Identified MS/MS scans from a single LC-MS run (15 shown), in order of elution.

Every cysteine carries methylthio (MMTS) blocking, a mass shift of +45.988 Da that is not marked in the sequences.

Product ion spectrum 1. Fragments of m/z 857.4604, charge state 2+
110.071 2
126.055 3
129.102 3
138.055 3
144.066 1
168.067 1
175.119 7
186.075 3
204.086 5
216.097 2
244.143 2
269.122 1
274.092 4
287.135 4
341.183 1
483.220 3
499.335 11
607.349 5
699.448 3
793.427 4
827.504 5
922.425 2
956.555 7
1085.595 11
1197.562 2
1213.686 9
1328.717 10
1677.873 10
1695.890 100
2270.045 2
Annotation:
mz,ion
499.335,y4
1085.595,y9
1328.717,y11
1213.686,y10
956.555,y8
175.119,y1
827.504,y7
607.349,y10++
793.427,y14++
287.135,b3
699.448,y6
483.220,b5-H2O
216.097,b2
1197.562,b11-H2O
269.122,b3-H2O
Ranked matches: {"QSAVDKEEQSLPVKR": "almost certain"}
Modified residues: none; Error: +0.3 ppm

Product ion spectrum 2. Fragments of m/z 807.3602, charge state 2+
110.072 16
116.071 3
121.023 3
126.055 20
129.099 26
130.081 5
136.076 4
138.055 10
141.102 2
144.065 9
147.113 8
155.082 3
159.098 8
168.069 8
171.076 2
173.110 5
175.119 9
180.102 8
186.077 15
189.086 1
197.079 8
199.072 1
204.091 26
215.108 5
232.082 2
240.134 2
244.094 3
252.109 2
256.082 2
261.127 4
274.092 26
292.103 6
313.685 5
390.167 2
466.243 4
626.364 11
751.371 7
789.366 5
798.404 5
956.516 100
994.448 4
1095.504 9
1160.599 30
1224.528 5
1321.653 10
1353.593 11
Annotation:
mz,ion
1353.593,y11
175.119,y1
1095.504,y9
751.371,y6
1224.528,y10
136.076,imm Y
261.127,b2
994.448,y8
466.243,y3
390.167,b3
Ranked matches: {"IM[Oxidation]EETQDGIDYQR": "highly likely"}
Modified residues: oxidation on M2; Error: +1.2 ppm

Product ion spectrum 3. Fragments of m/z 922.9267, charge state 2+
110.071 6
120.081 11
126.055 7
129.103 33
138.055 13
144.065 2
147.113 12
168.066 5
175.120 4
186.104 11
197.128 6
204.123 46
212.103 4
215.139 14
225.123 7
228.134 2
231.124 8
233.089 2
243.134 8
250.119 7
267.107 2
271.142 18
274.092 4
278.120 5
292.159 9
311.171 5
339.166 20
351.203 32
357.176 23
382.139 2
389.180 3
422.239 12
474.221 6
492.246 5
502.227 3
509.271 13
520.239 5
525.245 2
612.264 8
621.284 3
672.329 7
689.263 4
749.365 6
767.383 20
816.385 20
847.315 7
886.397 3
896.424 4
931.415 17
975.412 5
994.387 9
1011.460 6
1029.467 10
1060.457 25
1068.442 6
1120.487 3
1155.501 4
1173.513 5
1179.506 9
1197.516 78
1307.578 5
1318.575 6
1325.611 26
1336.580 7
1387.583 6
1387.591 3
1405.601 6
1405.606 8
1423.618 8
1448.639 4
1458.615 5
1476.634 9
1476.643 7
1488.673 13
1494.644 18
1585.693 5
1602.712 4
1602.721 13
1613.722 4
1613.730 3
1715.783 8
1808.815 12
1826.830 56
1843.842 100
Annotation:
mz,ion
1197.516,y11
129.103,y1-H2O
351.203,y3
1325.611,y12
1060.457,y10
357.176,b3
816.385,y8
767.383,b6-H2O
339.166,b3-H2O
1494.644,b13
931.415,y9
215.139,a2
1602.721,y14
1488.673,y13
509.271,y5
147.113,y1
422.239,y4
120.081,imm F
1029.467,b8
1179.506,y11-H2O
1423.618,b12
243.134,b2
225.123,b2-H2O
1336.580,b11
672.329,y6
1476.643,b13-H2O
1405.601,b12-H2O
110.071,imm H
1011.460,b8-H2O
1318.575,b11-H2O
520.239,b4
1173.513,b10
492.246,y5-NH3
1585.693,y14-NH3
1155.501,b10-H2O
896.424,b7-H2O
502.227,b4-H2O
267.107,internal HE
228.134,internal LN
Ranked matches: {"ELNYKHEDGSYSAFGK": "almost certain"}
Modified residues: none; Error: +0.6 ppm

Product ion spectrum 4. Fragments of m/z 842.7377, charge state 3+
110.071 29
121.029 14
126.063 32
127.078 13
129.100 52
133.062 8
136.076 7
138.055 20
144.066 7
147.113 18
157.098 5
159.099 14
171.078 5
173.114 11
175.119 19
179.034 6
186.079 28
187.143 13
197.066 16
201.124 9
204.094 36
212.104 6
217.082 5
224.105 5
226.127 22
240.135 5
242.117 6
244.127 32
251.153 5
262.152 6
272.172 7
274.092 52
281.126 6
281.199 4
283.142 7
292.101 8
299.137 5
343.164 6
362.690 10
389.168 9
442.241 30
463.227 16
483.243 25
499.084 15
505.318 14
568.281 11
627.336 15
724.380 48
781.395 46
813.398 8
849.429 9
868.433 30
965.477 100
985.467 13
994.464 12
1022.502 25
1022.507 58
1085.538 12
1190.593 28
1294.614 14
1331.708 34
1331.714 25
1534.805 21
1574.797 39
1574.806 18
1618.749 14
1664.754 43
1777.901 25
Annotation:
mz,ion
965.477,y11
724.380,y8
781.395,y9
868.433,y10
1190.593,y14
1022.502,y12
483.243,y11++
175.119,y1
362.690,y8++
283.142,internal GPQ
272.172,y2
212.104,internal GPG
343.164,b4
299.137,internal GPSG
Ranked matches: {"GDIGPQGPTGPAGSSGPAGPSGPGGSPGPR": "highly likely"}
Modified residues: none; Error: +0.7 ppm

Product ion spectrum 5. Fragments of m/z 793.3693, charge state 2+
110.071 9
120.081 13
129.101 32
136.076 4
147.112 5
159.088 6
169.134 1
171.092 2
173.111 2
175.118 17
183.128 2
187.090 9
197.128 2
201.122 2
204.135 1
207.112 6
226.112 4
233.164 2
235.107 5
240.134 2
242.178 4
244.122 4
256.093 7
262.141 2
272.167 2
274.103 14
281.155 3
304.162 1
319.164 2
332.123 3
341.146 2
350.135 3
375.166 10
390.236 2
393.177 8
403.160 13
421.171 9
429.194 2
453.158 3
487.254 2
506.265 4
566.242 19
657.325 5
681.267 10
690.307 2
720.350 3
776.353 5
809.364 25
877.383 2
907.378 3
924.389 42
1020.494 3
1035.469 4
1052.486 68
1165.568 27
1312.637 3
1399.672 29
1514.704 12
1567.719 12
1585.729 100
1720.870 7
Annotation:
mz,ion
1585.729,parent
1052.486,y8
924.389,y7
1399.672,y11
1165.568,y9
809.364,y6
566.242,y4
175.118,y1
274.103,b3
120.081,imm F
403.160,b4-H2O
1514.704,y12
681.267,y5
421.171,b4
393.177,a4
256.093,b3-H2O
207.112,internal SF-CO
235.107,internal SF
1312.637,y10
453.158,y3
1020.494,b9
332.123,internal DSF-H2O
350.135,internal DSF
487.254,internal KDKD
304.162,y2
Ranked matches: {"ADSFIKDKDICER": "almost certain"}
Modified residues: only the fixed ones; Error: -2.2 ppm

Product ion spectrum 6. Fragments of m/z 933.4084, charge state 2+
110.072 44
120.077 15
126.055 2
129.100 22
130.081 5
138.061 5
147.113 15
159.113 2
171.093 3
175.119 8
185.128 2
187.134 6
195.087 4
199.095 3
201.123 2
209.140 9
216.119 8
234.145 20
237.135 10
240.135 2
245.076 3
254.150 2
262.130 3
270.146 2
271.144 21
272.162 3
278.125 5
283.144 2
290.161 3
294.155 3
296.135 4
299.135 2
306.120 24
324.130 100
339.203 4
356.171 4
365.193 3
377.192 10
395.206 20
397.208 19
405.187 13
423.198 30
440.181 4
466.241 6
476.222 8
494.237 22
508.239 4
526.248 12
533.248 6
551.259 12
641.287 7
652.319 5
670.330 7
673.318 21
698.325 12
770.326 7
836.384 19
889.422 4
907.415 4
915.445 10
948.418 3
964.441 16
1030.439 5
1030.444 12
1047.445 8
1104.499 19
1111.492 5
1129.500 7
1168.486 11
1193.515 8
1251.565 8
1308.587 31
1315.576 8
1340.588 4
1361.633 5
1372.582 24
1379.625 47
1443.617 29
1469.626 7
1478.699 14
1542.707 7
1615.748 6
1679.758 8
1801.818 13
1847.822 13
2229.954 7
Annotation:
mz,ion
324.130,b3
1379.625,y13-CH4SO
110.072,imm H
1308.587,y12-CH4SO
423.198,b4
1443.617,y13
1372.582,y12
306.120,b3-H2O
494.237,b5
673.318,y5
234.145,y2
395.206,a4
1104.499,y10-CH4SO
836.384,y6
397.208,y3
964.441,y8
147.113,y1
1478.699,y14-CH4SO
405.187,b4-H2O
526.248,y4
698.325,b7
551.259,b6
1168.486,y10
237.135,internal HV
209.140,internal HV-CO
1251.565,y11-CH4SO
1193.515,b12
1315.576,y11
476.222,b5-H2O
1679.758,y15
670.330,a7
1542.707,y14
1469.626,b14
1129.500,b12-CH4SO
533.248,b6-H2O
466.241,a5
1615.748,y15-CH4SO
1111.492,y9
1030.439,b11
508.239,y4-H2O
296.135,a3
1340.588,b13
907.415,y7
889.422,y7-H2O
440.181,internal YFE
195.087,internal GH
294.155,internal GHV
365.193,internal GHVA
Ranked matches: {"EGHVAGFGM[Oxidation]GAYFEYSK": "almost certain"}
Modified residues: oxidation on M9; Error: -3.6 ppm

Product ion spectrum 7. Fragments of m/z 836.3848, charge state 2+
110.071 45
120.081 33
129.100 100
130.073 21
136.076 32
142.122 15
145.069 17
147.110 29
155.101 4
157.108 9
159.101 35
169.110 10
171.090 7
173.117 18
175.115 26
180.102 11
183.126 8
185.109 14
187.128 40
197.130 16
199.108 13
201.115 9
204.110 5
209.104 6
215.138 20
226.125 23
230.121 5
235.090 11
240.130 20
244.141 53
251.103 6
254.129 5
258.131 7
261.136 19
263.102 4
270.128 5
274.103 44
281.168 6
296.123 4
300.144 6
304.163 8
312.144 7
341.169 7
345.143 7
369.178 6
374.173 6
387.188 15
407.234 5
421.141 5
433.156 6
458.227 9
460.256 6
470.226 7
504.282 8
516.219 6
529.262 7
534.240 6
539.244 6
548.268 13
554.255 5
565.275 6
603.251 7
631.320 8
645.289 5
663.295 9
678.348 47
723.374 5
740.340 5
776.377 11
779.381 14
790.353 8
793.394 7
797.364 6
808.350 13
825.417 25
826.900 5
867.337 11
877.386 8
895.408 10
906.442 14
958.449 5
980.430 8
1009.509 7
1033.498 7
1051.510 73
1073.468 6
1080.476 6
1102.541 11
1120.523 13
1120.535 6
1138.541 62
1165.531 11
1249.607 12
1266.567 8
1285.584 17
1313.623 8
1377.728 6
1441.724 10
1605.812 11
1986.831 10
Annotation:
mz,ion
1051.510,y9
1138.541,y10
678.348,y6
274.103,b3
120.081,imm F
136.076,imm Y
825.417,y7
1285.584,y11
387.188,b4
1033.498,y9-H2O
603.251,b6-H2O
470.226,b5-CH4SO
374.173,internal PEF
1073.468,b10-H2O
1120.535,y10-H2O
516.219,b5-H2O
369.178,b4-H2O
407.234,y3
645.289,internal PEFPSS
Ranked matches: {"SGELM[Oxidation]SPEFPSSYPK": "almost certain"}
Modified residues: oxidation on M5; Error: +3.1 ppm
Another precursor seems to contribute: IDKFM[Oxidation]LELDGTENK, 2+, precursor 834.91. Ions: b4 504.282, y5 548.268, y6 663.295, y7 776.377

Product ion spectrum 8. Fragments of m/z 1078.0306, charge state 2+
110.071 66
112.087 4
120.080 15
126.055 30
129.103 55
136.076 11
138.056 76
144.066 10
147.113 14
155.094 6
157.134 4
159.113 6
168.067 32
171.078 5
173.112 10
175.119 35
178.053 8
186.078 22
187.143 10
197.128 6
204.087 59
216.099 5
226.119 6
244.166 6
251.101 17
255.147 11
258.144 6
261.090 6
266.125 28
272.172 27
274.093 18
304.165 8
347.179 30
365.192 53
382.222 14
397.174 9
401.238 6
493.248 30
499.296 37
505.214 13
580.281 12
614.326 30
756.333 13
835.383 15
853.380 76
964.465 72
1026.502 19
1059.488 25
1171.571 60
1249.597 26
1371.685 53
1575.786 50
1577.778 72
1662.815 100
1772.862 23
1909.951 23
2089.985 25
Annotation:
mz,ion
1662.815,y16
853.380,b8-H2O
964.465,y18++
110.071,imm H
1171.571,y11
1371.685,y13
365.192,b3
1575.786,y15
499.296,y4
175.119,y1
347.179,b3-H2O
614.326,y5
493.248,b4
266.125,internal HQ
272.172,y2
1772.862,y17-H2O
120.080,imm F
580.281,b5
255.147,y2-NH3
258.144,internal LSG
216.099,internal QS
112.087,imm R-NH3
Ranked matches: {"NLHQSGFSLSGAQVDDNIPR": "almost certain"}
Modified residues: none; Error: +0.6 ppm

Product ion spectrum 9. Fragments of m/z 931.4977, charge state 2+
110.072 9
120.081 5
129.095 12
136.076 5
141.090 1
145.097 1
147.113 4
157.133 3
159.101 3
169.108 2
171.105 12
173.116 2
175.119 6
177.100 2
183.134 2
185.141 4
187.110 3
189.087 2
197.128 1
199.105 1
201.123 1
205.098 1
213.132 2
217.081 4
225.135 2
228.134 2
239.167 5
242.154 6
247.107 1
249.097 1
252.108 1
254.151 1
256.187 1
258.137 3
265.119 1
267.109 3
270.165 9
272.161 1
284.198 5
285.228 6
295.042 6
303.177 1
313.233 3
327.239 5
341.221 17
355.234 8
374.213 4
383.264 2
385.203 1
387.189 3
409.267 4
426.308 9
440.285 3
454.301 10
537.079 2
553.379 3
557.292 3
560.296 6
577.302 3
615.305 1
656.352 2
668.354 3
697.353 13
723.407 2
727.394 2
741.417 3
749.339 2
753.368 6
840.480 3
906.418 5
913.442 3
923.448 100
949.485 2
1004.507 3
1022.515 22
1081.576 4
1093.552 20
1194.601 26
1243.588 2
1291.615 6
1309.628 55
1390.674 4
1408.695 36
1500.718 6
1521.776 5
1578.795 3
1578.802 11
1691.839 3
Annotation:
mz,ion
923.448,y7
1309.628,y11
1408.695,y12
1194.601,y10
1022.515,y8
1093.552,y9
341.221,b4
697.353,y5
1578.802,y14
454.301,b5
426.308,a5
110.072,imm H
355.234,internal ALGL
560.296,y4
1291.615,y11-H2O
175.119,y1
906.418,y7-NH3
284.198,b3
1521.776,y13
374.213,y3
1390.674,y12-H2O
217.081,internal DT
1004.507,y8-H2O
840.480,b9
387.189,internal VDTA
267.109,internal EH
189.087,internal DT-CO
749.339,internal PEHWAQ
383.264,internal LGLV
249.097,internal EH-H2O
272.161,internal TAV
254.151,internal TAV-H2O
303.177,y2
197.128,internal VP
Ranked matches: {"VALGLVDTAVPEHWAQR": "almost certain"}
Modified residues: none; Error: -2.0 ppm

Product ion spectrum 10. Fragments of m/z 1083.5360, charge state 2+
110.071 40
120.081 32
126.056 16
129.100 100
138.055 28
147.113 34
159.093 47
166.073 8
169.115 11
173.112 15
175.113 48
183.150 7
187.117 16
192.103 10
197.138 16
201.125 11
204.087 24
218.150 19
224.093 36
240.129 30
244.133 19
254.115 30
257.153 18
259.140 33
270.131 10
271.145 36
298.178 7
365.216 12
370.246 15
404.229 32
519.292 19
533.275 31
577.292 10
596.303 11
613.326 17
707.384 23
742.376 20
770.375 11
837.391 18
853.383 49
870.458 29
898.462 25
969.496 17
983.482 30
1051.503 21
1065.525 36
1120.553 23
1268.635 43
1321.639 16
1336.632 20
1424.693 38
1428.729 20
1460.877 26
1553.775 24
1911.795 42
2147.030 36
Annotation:
mz,ion
159.093,imm W
1268.635,y11
1424.693,y13
1065.525,y9-NH3
147.113,y1
404.229,y3
533.275,y4
983.482,y8
898.462,b8
1553.775,y14
742.376,b6
218.150,y2
613.326,b5
969.496,b9
370.246,b3
596.303,b5-NH3
201.125,y2-NH3
Ranked matches: {"KQINEEGVADVSSYIEWAK": "almost certain"}
Modified residues: none; Error: -3.1 ppm

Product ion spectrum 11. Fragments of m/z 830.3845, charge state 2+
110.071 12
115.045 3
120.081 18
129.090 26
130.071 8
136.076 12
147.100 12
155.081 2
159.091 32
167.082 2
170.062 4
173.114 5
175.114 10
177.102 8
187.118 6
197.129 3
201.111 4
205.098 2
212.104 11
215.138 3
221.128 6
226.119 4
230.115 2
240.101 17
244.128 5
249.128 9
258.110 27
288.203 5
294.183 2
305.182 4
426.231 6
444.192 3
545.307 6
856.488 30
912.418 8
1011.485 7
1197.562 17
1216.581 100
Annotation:
mz,ion
1216.581,y10
159.091,imm W
856.488,y7
258.110,b2
240.101,b2-H2O
212.104,internal PN
545.307,y4
288.203,y2
215.138,internal TI
444.192,b3
197.129,internal TI-H2O
230.115,a2
Ranked matches: {"EQWPNCPTIQEIR": "highly likely"}
Modified residues: only the fixed ones; Error: -0.0 ppm

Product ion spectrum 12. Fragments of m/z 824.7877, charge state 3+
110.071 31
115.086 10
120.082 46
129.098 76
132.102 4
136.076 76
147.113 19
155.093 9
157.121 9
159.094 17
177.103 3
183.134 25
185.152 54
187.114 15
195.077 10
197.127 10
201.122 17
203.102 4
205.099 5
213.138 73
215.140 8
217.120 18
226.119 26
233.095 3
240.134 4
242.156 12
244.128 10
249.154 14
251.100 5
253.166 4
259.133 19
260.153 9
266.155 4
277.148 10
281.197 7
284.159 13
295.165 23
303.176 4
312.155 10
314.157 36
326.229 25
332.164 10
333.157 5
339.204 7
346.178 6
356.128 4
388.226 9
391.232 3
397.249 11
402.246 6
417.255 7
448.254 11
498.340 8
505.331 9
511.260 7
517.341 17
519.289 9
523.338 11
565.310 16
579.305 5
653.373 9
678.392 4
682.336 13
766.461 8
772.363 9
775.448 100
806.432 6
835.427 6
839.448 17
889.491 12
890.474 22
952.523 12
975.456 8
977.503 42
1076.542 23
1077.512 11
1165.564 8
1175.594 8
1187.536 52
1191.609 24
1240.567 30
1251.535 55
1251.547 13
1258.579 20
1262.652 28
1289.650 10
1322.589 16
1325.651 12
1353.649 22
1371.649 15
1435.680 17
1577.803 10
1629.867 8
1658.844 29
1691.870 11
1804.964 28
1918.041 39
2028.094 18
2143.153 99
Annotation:
mz,ion
775.448,y7
136.076,imm Y
977.503,y9
314.157,b3-H2O
1658.844,y15
1262.652,y12
1191.609,y11
890.474,y8
2028.094,y19
159.094,imm W
201.122,b2
565.310,y5
332.164,b3
388.226,y7++
402.246,y4
346.178,internal TMI
678.392,y6
303.176,y3
Ranked matches: {"VTMIIGAKPWLADVSDPLYVAGR": "almost certain"}
Modified residues: none; Error: +6.7 ppm

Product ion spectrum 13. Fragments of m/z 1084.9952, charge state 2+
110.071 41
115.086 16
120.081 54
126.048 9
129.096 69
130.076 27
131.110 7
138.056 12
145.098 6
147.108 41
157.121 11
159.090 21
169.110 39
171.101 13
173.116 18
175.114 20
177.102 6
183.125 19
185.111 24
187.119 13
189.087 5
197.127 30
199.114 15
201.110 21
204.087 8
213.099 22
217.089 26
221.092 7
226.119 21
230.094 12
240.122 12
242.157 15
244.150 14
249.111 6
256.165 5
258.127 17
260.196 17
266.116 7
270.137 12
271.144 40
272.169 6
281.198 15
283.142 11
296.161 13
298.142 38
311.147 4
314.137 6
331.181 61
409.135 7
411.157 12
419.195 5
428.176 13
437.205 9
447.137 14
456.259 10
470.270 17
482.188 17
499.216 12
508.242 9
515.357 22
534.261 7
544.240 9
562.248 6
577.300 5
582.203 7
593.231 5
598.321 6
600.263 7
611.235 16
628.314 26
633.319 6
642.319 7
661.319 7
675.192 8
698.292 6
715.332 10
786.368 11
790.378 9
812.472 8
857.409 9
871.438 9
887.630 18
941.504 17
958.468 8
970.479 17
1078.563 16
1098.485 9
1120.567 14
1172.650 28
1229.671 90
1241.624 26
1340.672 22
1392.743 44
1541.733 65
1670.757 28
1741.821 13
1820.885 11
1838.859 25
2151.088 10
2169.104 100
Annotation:
mz,ion
1229.671,y12
1541.733,y14
1392.743,y13
298.142,internal PAE
1670.757,y15
1172.650,y11
1838.859,y17
515.357,y5
482.188,b5-NH3
260.196,y2
611.235,b6-NH3
447.137,internal PAEC
428.176,b4
1741.821,y16
411.157,b4-NH3
499.216,b5
283.142,internal NPA
189.087,a2
256.165,internal ALA
Ranked matches: {"TDNPAECYGGTEEQLALAIK": "highly likely"}
Modified residues: only the fixed ones; Error: -0.3 ppm

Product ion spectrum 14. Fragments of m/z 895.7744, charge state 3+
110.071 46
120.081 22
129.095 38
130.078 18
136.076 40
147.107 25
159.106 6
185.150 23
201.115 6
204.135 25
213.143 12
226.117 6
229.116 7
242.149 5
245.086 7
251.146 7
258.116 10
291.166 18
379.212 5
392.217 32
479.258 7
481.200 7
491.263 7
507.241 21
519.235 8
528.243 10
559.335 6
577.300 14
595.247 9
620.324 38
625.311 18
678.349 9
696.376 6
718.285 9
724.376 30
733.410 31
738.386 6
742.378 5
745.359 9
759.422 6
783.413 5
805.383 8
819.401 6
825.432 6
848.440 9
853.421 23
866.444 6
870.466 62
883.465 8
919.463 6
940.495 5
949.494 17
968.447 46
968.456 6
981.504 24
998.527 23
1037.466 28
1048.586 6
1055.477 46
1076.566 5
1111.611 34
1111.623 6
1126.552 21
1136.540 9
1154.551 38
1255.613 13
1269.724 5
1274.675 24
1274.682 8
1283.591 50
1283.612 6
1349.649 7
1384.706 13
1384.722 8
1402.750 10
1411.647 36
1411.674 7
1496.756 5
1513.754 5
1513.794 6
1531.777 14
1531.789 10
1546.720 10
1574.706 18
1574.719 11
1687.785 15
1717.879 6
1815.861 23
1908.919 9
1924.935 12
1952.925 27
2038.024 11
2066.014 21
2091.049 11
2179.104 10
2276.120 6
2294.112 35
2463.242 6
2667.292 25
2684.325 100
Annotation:
mz,ion
870.466,y8
1283.591,b11
1055.477,b9
110.071,imm H
968.447,b8
136.076,imm Y
1154.551,b10
620.324,y6
1411.647,b12
2294.112,b19
1111.611,y10
392.217,y4
733.410,y7
724.376,b6
1037.466,b9-H2O
1952.925,b16
204.135,y2
1274.675,y11
981.504,y9-NH3
998.527,y9
853.421,b7
1815.861,b15
120.081,imm F
507.241,y5
1126.552,a10
2066.014,b17
1574.706,b13
625.311,b5
291.166,y3
1687.785,b14
1531.777,y13
2179.104,b18
528.243,b9++
1402.750,y12
1546.720,a13
1136.540,b10-H2O
519.235,b9-H2O++
1384.722,y12-H2O
229.116,internal VE
1717.879,y15
2276.120,b19-H2O
242.149,internal LQ
1513.754,y13-H2O
379.212,internal LQH
Ranked matches: {"GRTYFVEDSVEQYLQHILDTSGK": "almost certain"}
Modified residues: none; Error: -2.5 ppm

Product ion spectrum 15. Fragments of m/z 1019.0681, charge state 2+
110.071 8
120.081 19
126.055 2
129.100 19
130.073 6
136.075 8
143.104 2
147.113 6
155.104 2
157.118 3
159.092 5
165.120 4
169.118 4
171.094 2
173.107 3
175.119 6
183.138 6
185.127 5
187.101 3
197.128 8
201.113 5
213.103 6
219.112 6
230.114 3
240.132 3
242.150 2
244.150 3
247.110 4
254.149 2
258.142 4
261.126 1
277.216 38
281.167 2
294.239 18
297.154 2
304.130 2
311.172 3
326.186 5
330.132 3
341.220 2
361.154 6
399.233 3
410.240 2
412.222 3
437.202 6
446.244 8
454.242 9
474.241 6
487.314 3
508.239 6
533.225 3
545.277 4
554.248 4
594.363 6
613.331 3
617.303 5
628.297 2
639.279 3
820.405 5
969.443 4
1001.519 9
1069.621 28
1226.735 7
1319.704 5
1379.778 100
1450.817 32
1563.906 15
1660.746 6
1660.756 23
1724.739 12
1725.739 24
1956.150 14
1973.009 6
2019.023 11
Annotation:
mz,ion
1379.778,y12
1450.817,y13
1069.621,y9
1563.906,y14
446.244,a5
175.119,y1
361.154,b4
594.363,b7-CH4SO
474.241,b5
159.092,imm W
247.110,b2
240.132,b3-CH4SO
311.172,internal PNV
297.154,b4-CH4SO
410.240,b5-CH4SO
304.130,b3
341.220,internal GGLL
Ranked matches: {"M[Oxidation]VGGLLAPNVPWQALVSLR": "highly likely"}
Modified residues: oxidation on M1; Error: -1.2 ppm

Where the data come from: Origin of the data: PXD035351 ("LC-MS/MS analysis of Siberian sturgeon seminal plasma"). Organism(s): Acipenser baerii. Proteomic characterisation of seminal plasma from mature male Siberian sturgeon after hormone-induced spermiation, combining gel-free LC-MS/MS with 2DE and blue native/SDS-PAGE. There are no experimental groups; six males were sampled and each sample was acquired over several MS1 scan ranges. Sample details: material: seminal plasma; treatment: LH-RH injection. Digest: trypsin. Data acquired on Orbitrap Exploris 480.